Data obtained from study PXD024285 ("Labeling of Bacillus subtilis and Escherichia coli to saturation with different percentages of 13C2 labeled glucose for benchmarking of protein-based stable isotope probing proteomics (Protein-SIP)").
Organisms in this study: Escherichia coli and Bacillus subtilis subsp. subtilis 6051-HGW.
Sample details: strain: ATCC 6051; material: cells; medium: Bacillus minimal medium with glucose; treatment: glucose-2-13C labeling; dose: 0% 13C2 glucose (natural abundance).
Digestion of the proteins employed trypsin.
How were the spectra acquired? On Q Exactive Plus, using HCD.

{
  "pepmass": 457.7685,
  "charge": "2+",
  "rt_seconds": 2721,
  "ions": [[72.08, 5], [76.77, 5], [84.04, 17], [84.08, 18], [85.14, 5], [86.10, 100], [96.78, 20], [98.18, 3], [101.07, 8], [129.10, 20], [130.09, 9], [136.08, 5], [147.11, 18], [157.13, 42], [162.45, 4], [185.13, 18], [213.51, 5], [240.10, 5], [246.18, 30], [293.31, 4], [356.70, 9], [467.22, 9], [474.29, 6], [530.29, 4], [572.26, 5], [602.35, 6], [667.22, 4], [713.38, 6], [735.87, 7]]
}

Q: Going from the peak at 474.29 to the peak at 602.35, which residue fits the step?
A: Gap 128.06: glutamine (Q), residue mass 128.06.

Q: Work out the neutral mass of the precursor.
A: M = (m/z − 1.00728) × 2 = 913.522 Da.

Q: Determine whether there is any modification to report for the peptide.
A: The answer is no.

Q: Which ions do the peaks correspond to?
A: 147.11: y1, 246.18: y2, 474.29: y4, 602.35: y5, 185.13: b2, 129.10: y1-H2O, 130.09: y1-NH3, 713.38: y6-NH3, 356.70: y6-H2O++, 157.13: a2, 72.08: Imm-V, 84.04: Imm-Q-NH3, 84.08: Imm-K-NH3, 86.10: Imm-L/I, 101.07: Imm-Q

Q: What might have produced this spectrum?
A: LAQQIDVK [99%]

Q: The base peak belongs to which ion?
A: mz=86.10; ion=Imm-L/I; description=the immonium ion of leucine or isoleucine

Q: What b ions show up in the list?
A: b2.

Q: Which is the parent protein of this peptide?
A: Uncharacterized protein YceH (yceH, O34833, Bacillus subtilis), residues 38 to 45.

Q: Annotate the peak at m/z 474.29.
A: Ion: y4. m/z: 474.29. Corresponds to the last 4 residues (IDVK), charge 1+.